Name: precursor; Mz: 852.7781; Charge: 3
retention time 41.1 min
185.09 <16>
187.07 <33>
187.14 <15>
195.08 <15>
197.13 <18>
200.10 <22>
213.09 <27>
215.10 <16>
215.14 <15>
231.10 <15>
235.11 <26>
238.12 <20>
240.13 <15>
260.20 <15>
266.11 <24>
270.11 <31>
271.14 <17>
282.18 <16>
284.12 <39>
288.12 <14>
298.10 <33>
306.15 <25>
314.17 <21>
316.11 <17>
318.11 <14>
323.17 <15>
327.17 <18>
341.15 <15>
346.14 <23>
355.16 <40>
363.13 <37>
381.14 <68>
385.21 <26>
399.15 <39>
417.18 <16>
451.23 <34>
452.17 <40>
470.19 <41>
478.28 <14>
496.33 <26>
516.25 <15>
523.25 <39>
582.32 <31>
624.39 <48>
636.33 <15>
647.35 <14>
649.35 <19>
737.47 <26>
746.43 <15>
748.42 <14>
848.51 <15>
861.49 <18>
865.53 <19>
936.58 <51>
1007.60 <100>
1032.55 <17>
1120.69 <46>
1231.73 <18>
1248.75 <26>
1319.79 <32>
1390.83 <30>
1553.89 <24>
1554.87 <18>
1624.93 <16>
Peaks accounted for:
187.07 b2
200.10 AQ internal
213.09 ET-H2O internal
215.10 DV internal
231.10 ET internal
235.11 AY internal
260.20 y2
271.14 AAQ internal
288.12 a3
298.10 b3-H2O
306.15 AYA internal
314.17 DVV internal
316.11 b3
318.11 AMD internal
346.14 MDV internal
385.21 DVVA internal
399.15 b4-H2O
470.19 b5-H2O
496.33 y4
624.39 y6
737.47 y7
848.51 y8-NH3
865.53 y8
936.58 y9
1007.60 y10
1120.69 y11
1231.73 y12-NH3
1248.75 y12
1319.79 y13
1390.83 y14
1553.89 y15
1624.93 y16
Putative IDs:
1) EGETAMDVVAYAAQIAAQLGAHVIK (near certain)
PTMs: none | Formula: C112H182N30O36S | Precursor error: +2.8 ppm | Intensity explained: 55% | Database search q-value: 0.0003 | Species: Nitrospira moscoviensis | Order not shown by the fragments: E1-G2, T4-V9, G20-A21, H22-V23, I24-K25

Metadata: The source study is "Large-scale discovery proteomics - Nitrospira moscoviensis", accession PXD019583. The biological material was derived from Nitrospira moscoviensis. Recorded for this sample: strain: M-1; genome: NZ_CP011801.1; material: cells; medium: NOB mineral salts medium with nitrite; setting: membrane bioreactor, steady state; extract: membrane protein fraction (DDM solubilised). Digestion enzyme: trypsin. Instrument = Q Exactive.